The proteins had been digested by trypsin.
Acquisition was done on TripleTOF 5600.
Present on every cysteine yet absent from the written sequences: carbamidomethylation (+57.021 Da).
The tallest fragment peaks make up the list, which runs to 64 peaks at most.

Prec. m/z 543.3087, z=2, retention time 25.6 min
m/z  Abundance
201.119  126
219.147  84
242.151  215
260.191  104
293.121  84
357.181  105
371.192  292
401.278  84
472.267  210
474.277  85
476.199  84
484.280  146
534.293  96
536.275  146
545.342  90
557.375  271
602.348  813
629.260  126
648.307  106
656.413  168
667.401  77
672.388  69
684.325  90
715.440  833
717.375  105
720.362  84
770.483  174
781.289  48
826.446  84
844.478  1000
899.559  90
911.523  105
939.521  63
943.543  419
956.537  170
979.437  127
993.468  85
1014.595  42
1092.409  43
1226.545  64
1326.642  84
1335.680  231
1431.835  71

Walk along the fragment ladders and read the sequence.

Neutral precursor mass: 1084.603 Da, from m/z 543.3087 at charge 2+.

y ions, from the C-terminus, starting at water plus a proton (19.018):
y2 260.191: +241.173 = possibly K + L/I (order not shown)
y4 474.277: +214.086 = possibly D + V (order not shown)
y(n) 602.348: +128.071 = possibly Q, or A + G (order not shown)
y(n) 715.440: +113.092 = L/I
y(n) 844.478: +129.038 = E
y(n) 943.543: +99.065 = V
y(n) 1014.595: +71.052 = A
How far from the last y ion to MH+? 71.02 = A

b ladder from the N-terminus, baseline proton = 1.007:
b(n) 242.151: +241.144 = possibly L/I + Q (order not shown)
b(n) 371.192: +129.041 = E
b(n) 484.280: +113.088 = L/I
b(n) 826.446: +342.166 = possibly R + W (order not shown)
b(n) 939.521: +113.075 = L/I
Gap from the last b ion to MH+ - H2O: 128.08 = K

Putting the steps together: AAVEL(128.071 Da)(214.086 Da)LK. This is not a full sequence. Mass does not tell L from I, so L stands for either.

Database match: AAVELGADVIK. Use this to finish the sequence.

128.071 = GA (calculated 128.059)
214.086 = DV (calculated 214.095)
Total: 1084.613 Da calculated, 1084.603 Da from the precursor.

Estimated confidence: 99%
Fragment annotation: b3 = 242.151; y2 = 260.191; int. LGAD = 357.181; b4 = 371.192; y9(2+) = 472.267; y4 = 474.277; b5 = 484.280; p-H2O(2+) = 534.293; y5 = 545.342; y6 = 602.348; y7 = 715.440; b9 = 826.446; y8 = 844.478; a10 = 911.523; b10 = 939.521; y9 = 943.543; y10 = 1014.595